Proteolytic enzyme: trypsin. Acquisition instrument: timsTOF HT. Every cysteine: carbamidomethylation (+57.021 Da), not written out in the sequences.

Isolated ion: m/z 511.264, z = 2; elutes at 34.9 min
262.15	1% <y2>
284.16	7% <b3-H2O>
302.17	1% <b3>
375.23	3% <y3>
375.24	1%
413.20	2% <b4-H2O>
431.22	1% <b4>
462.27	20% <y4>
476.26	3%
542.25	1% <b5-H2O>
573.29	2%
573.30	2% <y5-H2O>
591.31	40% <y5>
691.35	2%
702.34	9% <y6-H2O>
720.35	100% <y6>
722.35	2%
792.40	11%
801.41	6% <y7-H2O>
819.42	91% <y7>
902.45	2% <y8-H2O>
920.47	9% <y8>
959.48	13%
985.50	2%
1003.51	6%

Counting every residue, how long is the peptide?
9 residues in total.

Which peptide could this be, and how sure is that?
- TTVEESLSR	0.99

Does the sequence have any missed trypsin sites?
None were missed.

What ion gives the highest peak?
m/z 720.35: y6, the last 6 residues (EESLSR), charge 1+.

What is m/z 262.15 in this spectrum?
Assignment for m/z 262.15: y2, i.e. the last 2 residues (SR), charge 1+.